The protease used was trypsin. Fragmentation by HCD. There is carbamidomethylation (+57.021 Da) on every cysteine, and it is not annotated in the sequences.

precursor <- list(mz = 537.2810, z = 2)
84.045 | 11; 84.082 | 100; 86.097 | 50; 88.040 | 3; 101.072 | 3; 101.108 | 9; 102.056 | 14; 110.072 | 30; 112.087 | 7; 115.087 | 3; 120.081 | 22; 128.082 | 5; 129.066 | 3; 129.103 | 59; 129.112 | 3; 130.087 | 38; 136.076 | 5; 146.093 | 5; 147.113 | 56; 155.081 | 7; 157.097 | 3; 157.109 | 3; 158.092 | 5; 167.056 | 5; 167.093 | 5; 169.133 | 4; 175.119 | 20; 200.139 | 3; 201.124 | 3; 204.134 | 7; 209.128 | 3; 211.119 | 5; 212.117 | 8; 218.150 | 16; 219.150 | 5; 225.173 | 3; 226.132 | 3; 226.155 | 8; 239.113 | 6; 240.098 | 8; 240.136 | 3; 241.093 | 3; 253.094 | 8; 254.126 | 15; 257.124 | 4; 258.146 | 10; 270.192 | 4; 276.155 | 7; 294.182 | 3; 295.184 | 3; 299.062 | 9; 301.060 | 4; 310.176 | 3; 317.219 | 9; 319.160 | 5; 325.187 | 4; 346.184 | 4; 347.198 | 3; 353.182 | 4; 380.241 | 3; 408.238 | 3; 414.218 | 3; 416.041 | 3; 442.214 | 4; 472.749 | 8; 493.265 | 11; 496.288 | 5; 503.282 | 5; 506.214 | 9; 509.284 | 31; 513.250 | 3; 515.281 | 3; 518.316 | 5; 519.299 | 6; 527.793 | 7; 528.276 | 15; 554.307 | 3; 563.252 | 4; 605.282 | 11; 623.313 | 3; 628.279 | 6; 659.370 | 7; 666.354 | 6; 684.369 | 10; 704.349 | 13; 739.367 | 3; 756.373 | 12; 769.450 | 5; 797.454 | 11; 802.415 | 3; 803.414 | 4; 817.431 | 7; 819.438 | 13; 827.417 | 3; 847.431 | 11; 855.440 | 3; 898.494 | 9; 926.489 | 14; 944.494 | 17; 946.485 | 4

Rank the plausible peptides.
QQIVVCNGR (firm, 99%)

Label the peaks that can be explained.
imm. Q-17 = 84.045, imm. L/I = 86.097, a(1) = 101.072, imm. R-17 = 112.087, imm. R = 129.112, y(1)-18 = 157.109, y(1)-17 = 158.092, y(1) = 175.119, b(2)-18 = 239.113, b(2)-17 = 240.098, b(2) = 257.124, y(3) = 346.184, b(3)-17 = 353.182, y(4) = 506.214, parent-18^2 = 528.276, y(5) = 605.282, y(6) = 704.349, y(7) = 817.431

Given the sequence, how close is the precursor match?
The calculated value is m/z 537.2797, and the resulting error is +2.5 ppm.